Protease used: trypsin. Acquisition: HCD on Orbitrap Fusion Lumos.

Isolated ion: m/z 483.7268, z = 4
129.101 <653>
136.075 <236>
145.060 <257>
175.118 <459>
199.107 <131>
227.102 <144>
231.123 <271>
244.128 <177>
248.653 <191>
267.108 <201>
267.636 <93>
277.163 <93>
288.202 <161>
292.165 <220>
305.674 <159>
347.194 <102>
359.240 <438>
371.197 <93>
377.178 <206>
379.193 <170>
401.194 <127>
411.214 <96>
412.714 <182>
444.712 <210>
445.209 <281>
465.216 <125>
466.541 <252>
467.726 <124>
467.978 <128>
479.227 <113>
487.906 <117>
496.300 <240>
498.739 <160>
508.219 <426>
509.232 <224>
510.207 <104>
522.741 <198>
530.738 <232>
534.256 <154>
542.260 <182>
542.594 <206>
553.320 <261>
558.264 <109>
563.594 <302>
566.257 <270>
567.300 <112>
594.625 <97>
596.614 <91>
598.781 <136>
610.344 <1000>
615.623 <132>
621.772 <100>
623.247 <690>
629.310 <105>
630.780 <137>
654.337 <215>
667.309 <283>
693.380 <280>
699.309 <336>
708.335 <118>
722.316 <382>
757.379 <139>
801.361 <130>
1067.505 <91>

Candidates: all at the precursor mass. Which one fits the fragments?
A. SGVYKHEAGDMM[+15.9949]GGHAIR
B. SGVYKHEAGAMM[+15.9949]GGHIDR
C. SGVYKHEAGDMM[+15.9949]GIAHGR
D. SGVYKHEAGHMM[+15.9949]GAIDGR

A, which is SGVYKHEAGDMM[+15.9949]GGHAIR.

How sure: highly likely, 90%
Close rivals: SGVYKHEAGDM[+15.9949]MGGHAIR (less likely, 10%)
Peak identities (top candidate): 610.344: y6+; 175.118: y1+; 359.240: y3+; 699.309: y13++; 563.594: y15+++; 667.309: y13-CH4SO++; 693.380: y7-CH4SO+; 566.257: y11++; 553.320: y5+; 145.060: b2+; 466.541: y13+++; 496.300: y4+; 136.075: Y immonium; 530.738: y10++; 509.232: y14+++; 292.165: int(YK); 654.337: b6-H2O+; 444.712: y8++; 267.108: int(HE); 522.741: b10++; 248.653: y4++; 412.714: y8-CH4SO++; 244.128: b3+; 379.193: y7++; 288.202: y2+; 498.739: y10-CH4SO++; 305.674: y6++; 534.256: y11-CH4SO++; 757.379: y7+; 630.780: y12++; 598.781: y12-CH4SO++; 615.623: y17+++; 467.978: parent-CH4SO++++ isotope; 401.194: b7++; 467.726: parent-CH4SO++++; 479.227: parent-H2O++++; 558.264: int(YKHE); 347.194: y7-CH4SO++; 621.772: y12-H2O++; 277.163: y5++; 596.614: y16+++; 1067.505: y11-CH4SO+